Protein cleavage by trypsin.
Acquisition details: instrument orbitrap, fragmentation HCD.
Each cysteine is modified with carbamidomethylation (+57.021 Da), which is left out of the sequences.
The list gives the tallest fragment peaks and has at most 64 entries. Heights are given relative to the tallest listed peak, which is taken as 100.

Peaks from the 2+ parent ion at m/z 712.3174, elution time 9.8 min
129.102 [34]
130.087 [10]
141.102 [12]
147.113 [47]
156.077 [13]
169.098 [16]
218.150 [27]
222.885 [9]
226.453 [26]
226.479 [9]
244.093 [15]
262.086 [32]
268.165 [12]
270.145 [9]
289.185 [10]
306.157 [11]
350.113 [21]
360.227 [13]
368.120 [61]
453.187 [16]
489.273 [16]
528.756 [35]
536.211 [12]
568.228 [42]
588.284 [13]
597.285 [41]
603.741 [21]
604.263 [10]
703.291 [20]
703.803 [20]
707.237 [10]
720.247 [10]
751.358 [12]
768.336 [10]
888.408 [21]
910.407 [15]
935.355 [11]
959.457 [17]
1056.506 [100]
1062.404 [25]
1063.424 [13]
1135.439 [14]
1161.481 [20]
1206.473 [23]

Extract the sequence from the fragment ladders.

For precursor m/z 712.3174 and charge 2+: neutral mass 1422.620 Da.

y fragments, read from the C-terminus, starting with one water and one proton (19.018):
y1 147.113: +128.095 = K
y2 218.150: +71.037 = A
y3 289.185: +71.035 = A
y4 360.227: +71.042 = A
y5 489.273: +129.046 = E
y7 751.358: +262.085 = a gap that could be D + F, or M + M
y8 888.408: +137.050 = H
y9 959.457: +71.049 = A
y10 1056.506: +97.049 = P
Last y -> MH+ (whole peptide): 367.12 = a gap of unknown composition

We read the b series from the N-terminus, starting from a proton (1.007):
b ion 368.120: +367.113 = a gap of unknown composition
b ion 536.211: +168.091 = a gap that could be A + P
b ion 935.355: +399.144 = a gap of unknown composition
b ion 1135.439: +200.084 = a gap that could be A + E
b ion 1206.473: +71.034 = A
From the final b ion to the full peptide (MH+, water subtracted): 199.14 = a gap that could be A + K

What the steps support is <367.113>PAH<262.085>EAAAK; they leave the rest open.

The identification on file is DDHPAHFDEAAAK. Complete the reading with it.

Gap 367.113 -> DDH (367.113)
Gap 262.085 -> FD (262.095)
Peptide mass: 1422.616 Da (calculated).

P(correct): 99%
Assignments:
y10 1056.506
b3 368.120
y1 147.113
b10 2+ 568.228
y11 2+ 597.285
y10 2+ 528.756
y1-H2O 129.102
y2 218.150
b11 1206.473
y8 888.408
b11 2+ 603.741
b3-H2O 350.113
prec-NH3 2+ 703.803
y9 959.457
y5 489.273
PA internal 169.098
b10 1135.439
y11-H2O 2+ 588.284
y4 360.227
PA-CO internal 141.102
y7 751.358
b5 536.211
HPA internal 306.157
b8 935.355
y3 289.185
y1-NH3 130.087